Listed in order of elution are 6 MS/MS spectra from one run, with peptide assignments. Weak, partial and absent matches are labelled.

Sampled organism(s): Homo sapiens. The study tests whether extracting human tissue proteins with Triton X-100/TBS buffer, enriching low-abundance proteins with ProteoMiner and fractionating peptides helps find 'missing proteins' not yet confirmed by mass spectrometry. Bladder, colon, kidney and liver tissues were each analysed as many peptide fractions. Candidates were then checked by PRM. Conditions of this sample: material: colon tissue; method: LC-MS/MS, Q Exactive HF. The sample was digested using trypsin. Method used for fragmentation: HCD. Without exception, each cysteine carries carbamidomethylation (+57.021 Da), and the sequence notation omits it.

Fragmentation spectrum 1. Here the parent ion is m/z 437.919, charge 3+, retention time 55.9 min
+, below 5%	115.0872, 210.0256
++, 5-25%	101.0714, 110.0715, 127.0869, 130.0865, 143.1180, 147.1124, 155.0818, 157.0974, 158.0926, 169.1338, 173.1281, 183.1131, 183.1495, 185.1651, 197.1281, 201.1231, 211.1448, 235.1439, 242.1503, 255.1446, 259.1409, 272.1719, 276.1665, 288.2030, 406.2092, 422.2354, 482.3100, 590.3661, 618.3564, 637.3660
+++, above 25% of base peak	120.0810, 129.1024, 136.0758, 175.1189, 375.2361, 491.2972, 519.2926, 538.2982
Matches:
#1 GVPPGPGLVYVTR: 0.99
Chemical formula: C61H98N16O16
Bonds covered: 6 of 12
Source protein: Alpha-L-iduronidase (IDUA, P35475)
Position in protein: 462-474
Peaks accounted for: 127.0869 (PG-CO internal), 129.1024 (a2), 136.0758 (immonium Y), 155.0818 (PG internal), 157.0974 (b2), 158.0926 (y1-NH3), 169.1338 (VP-CO internal), 173.1281 (VT-CO internal), 175.1189 (y1), 183.1131 (VT-H2O internal), 197.1281 (VP internal), 201.1231 (VT internal), 259.1409 (y2-NH3), 276.1665 (y2), 375.2361 (y3), 406.2092 (PPGPG internal), 519.2926 (PPGPGL internal), 538.2982 (y4), 637.3660 (y5)

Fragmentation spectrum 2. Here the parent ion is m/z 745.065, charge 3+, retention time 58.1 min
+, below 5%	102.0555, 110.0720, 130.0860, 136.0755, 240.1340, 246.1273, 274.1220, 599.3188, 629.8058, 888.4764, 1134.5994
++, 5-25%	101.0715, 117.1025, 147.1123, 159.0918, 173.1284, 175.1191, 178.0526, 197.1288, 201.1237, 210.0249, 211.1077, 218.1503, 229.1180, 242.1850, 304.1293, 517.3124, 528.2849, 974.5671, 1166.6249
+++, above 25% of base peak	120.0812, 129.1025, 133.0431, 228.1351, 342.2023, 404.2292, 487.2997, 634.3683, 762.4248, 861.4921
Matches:
#1 VQLKQEDGSLCLVQFPSRK isolated at M+1: 0.90
Chemical formula: C97H162N28O30S
Bonds covered: 8 of 18
Source protein: Signal recognition particle 19 kDa protein (SRP19, P09132)
Position in protein: 84-102
Peaks accounted for: 101.0715 (immonium Q), 102.0555 (immonium E), 120.0812 (immonium F), 129.1025 (y1-H2O), 130.0860 (y1-NH3), 133.0431 (immonium C(cam)), 147.1123 (y1), 173.1284 (SL-CO internal), 201.1237 (SL internal), 211.1077 (b2-NH3), 228.1351 (b2), 242.1850 (LK internal), 246.1273 (LC-CO internal), 274.1220 (LC internal), 487.2997 (y4), 629.8058 (b11²⁺), 634.3683 (y5), 762.4248 (y6), 861.4921 (y7), 974.5671 (y8), 1134.5994 (y9)

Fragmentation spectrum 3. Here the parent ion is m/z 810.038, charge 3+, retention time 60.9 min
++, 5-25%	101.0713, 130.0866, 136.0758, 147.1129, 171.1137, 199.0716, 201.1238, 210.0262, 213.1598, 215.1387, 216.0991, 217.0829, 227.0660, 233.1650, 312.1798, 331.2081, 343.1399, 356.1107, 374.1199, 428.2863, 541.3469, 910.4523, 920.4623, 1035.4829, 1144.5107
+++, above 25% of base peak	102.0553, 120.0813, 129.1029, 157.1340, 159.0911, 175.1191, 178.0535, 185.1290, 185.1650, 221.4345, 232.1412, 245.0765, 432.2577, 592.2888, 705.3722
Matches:
#1 VLGENYTLEDEEDSQICTVGR isolated at M+1: 0.90
Chemical formula: C100H159N27O41S
Bonds covered: 9 of 20
Source protein: 116 kDa U5 small nuclear ribonucleoprotein component (EFTUD2, Q15029)
Position in protein: 509-529
Peaks accounted for: 101.0713 (immonium Q), 102.0553 (immonium E), 136.0758 (immonium Y), 171.1137 (LG internal), 175.1191 (y1), 185.1650 (a2), 201.1238 (TV internal), 213.1598 (b2), 215.1387 (TL internal), 216.0991 (SQ internal), 217.0829 (ED-CO internal), 227.0660 (ED-H2O internal), 232.1412 (y2), 245.0765 (ED internal), 331.2081 (y3), 356.1107 (EDE-H2O internal), 374.1199 (EDE internal), 432.2577 (y4), 592.2888 (y5), 705.3722 (y6), 920.4623 (y8), 1035.4829 (y9)

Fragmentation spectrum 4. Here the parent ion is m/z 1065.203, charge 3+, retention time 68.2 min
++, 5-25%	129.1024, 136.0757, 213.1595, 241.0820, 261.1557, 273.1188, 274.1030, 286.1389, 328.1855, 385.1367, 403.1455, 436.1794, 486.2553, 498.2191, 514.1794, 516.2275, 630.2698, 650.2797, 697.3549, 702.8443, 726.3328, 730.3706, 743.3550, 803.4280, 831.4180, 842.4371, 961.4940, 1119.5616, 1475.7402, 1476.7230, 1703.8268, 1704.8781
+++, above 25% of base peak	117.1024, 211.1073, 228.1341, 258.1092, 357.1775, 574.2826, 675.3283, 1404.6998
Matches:
#1 VQETGDIVISNAYVDLAPTSGTSAKTPSEGGK isolated at M+1: 0.90
Chemical formula: C136H222N36O52
Bonds covered: 14 of 31
Source protein: Peroxisomal multifunctional enzyme type 2 (HSD17B4, P51659)
Position in protein: 590-621
Peaks accounted for: 129.1024 (y1-H2O), 136.0757 (immonium Y), 211.1073 (b2-NH3), 213.1595 (IV internal), 228.1341 (b2), 258.1092 (QE internal), 261.1557 (y3), 273.1188 (SNA internal), 274.1030 (TGD internal), 286.1389 (GDI internal), 328.1855 (DIV internal), 357.1775 (b3), 403.1455 (ETGD internal), 436.1794 (SNAY internal), 498.2191 (b5-NH3), 574.2826 (y6), 630.2698 (b6), 675.3283 (y7), 702.8443 (y15²⁺), 726.3328 (b7-NH3), 743.3550 (b7), 803.4280 (y8), 842.4371 (b8), 961.4940 (y10), 1119.5616 (y12), 1404.6998 (y15), 1475.7402 (y16), 1703.8268 (y18)

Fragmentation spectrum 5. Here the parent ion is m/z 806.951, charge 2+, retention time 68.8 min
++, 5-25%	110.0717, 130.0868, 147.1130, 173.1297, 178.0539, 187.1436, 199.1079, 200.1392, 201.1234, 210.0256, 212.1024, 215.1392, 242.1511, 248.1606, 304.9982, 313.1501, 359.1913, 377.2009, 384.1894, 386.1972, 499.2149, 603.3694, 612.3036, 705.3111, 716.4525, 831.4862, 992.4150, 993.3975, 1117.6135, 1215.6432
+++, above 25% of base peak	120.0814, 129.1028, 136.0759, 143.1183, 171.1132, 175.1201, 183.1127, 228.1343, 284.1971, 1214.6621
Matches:
#1 AVLNPTNADILIETK isolated at M+1: 0.90
Chemical formula: C71H122N18O24
Bonds covered: 10 of 14
Source protein: Inositol 1,4,5-trisphosphate-gated calcium channel ITPR1 (ITPR1, Q14643)
Position in protein: 655-669
Peaks accounted for: 129.1028 (y1-H2O), 130.0868 (y1-NH3), 143.1183 (a2), 147.1130 (y1), 171.1132 (b2), 199.1079 (PT internal), 200.1392 (LN-CO internal), 212.1024 (NP internal), 228.1343 (LN internal), 248.1606 (y2), 284.1971 (b3), 313.1501 (NPT internal), 359.1913 (y3-H2O), 377.2009 (y3), 384.1894 (PTNA internal), 499.2149 (PTNAD internal), 603.3694 (y5), 612.3036 (PTNADI internal), 716.4525 (y6), 831.4862 (y7), 1117.6135 (y10), 1214.6621 (y11)

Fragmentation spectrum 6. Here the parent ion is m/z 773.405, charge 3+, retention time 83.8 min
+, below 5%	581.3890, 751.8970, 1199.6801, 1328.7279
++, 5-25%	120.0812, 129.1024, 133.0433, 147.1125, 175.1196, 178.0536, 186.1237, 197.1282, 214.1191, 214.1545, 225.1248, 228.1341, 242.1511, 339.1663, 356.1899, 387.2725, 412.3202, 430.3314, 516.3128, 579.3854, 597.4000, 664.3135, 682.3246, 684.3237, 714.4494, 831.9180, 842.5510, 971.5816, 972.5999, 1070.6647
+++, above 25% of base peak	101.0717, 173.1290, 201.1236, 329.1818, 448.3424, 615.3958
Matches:
#1 TVQLN[+0.9840]VCSSEEVEKVVEIVR: 0.55
#2 TVQLNVCSSEEVEKVVEIVR isolated at M+1: 0.40
The extra dalton could be deamidation or an isotope peak.
Source protein: D-beta-hydroxybutyrate dehydrogenase, mitochondrial (BDH1, Q02338)
Position in protein: 109-128
Peaks accounted for, taking the likeliest candidate: 101.0717 (immonium Q), 133.0433 (immonium C(cam)), 173.1290 (a2), 175.1196 (y1), 201.1236 (b2), 214.1545 (QL-CO internal), 228.1341 (VQ internal), 242.1511 (QL internal), 329.1818 (b3), 387.2725 (y3), 516.3128 (y4), 714.4494 (y6), 751.8970 (y13²⁺), 831.9180 (y14²⁺), 842.5510 (y7), 971.5816 (y8), 1070.6647 (y9), 1199.6801 (y10), 1328.7279 (y11)